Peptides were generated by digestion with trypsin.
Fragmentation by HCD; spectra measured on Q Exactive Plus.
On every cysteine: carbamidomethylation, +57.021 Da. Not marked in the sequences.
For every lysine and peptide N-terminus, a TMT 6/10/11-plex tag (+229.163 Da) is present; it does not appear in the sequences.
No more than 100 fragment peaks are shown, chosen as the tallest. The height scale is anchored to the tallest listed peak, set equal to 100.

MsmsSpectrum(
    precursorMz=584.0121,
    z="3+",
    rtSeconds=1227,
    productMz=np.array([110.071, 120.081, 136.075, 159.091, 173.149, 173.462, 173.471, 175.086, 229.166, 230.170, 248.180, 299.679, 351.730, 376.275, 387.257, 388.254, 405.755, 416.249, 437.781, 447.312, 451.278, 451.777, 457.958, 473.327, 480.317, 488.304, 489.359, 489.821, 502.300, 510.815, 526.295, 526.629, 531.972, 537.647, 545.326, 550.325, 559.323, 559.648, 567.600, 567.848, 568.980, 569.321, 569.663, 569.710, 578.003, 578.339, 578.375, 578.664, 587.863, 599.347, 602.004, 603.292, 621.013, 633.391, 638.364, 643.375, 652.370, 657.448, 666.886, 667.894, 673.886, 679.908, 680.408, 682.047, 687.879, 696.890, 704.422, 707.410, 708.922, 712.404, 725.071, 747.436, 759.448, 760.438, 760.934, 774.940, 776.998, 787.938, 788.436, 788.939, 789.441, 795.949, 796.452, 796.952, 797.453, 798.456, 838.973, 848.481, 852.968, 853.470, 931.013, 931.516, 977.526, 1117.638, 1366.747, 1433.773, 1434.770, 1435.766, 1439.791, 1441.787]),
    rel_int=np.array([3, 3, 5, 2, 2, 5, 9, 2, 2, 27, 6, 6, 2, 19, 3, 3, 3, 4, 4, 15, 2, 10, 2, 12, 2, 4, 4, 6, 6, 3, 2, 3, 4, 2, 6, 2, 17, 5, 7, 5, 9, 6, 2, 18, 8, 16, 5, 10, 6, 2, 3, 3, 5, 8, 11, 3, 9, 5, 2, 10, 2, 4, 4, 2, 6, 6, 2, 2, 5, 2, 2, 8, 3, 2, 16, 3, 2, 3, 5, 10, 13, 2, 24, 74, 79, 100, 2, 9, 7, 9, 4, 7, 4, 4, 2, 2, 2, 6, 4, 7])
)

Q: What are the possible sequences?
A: WKETNWAK (prob. 99%)

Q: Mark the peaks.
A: 376.275 [y1 +K]; 447.312 [y2 +A]; 633.391 [y3 +W]; 747.436 [y4 +N]; 848.481 [y5 +T]; 977.526 [y6 +E]; 667.894 [y7^2 +K]; 416.249 [b1 +W]; 387.257 [b2^2 +K]; 451.777 [b3^2 +E]; 502.300 [b4^2 +T]; 1117.638 [b5 +N]; 559.323 [b5^2]; 687.879 [b7^2 +WA]; 388.254 [a1]; 578.003 [p-18^3]; 578.339 [p-17^3]; 159.091 [W immonium]; 230.170 [cleaved tag]

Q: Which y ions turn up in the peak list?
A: y1, y2, y3, y4, y5, y6 and y7.

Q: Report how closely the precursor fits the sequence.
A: The error is -2.1 ppm relative to the theoretical m/z of 584.0134.